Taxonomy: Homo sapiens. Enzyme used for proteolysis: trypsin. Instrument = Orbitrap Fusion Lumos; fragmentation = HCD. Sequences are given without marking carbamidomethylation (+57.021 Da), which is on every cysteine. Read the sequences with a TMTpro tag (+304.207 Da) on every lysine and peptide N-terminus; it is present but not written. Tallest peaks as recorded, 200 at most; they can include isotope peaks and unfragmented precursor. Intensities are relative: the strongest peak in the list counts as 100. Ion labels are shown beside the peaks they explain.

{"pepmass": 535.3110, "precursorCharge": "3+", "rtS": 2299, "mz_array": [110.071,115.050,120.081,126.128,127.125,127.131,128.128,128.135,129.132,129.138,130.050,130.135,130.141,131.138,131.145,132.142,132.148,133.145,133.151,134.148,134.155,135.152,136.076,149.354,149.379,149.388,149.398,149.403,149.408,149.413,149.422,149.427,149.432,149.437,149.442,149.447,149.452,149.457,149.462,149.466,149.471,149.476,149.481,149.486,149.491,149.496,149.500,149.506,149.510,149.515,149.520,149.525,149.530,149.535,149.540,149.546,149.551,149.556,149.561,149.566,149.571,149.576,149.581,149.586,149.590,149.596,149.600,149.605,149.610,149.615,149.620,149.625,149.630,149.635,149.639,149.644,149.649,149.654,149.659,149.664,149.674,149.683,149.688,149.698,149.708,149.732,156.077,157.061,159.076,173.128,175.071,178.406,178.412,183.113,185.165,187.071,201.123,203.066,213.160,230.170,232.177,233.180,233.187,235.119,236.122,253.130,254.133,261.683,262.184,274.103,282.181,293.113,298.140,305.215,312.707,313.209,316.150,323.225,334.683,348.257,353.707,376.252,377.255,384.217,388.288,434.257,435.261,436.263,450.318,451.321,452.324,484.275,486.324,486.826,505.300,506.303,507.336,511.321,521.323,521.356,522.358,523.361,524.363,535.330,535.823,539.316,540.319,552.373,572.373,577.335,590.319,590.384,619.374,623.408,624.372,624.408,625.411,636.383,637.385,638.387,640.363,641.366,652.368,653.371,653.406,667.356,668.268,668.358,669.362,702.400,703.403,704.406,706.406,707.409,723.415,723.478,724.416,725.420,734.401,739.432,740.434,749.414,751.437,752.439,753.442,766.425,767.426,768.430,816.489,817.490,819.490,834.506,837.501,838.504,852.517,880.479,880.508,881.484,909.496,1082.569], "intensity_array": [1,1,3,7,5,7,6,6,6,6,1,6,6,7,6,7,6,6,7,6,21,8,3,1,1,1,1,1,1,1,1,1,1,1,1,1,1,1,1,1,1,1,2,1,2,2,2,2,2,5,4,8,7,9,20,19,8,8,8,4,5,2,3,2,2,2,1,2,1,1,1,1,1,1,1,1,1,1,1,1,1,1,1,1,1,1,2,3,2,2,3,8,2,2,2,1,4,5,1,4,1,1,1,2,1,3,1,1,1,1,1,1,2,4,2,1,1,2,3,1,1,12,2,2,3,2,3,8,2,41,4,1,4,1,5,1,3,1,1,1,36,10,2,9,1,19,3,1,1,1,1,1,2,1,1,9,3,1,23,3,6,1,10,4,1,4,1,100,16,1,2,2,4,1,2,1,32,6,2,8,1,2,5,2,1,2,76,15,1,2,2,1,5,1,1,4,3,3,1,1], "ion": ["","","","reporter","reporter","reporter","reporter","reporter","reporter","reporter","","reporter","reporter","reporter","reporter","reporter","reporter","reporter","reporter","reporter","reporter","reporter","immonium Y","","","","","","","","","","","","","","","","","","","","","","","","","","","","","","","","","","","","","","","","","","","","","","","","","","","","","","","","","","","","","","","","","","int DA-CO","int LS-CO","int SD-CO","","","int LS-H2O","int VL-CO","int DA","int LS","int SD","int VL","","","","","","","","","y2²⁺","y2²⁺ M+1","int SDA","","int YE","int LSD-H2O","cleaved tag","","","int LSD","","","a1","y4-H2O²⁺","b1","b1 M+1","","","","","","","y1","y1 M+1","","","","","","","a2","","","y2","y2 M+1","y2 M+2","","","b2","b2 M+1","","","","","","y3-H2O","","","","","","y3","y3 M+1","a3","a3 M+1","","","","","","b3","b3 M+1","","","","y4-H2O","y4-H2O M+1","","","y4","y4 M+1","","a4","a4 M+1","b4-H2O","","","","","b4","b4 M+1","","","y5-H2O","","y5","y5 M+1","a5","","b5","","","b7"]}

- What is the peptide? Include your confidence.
  * AYEVLSDAK | 0.99

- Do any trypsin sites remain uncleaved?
  Zero missed sites.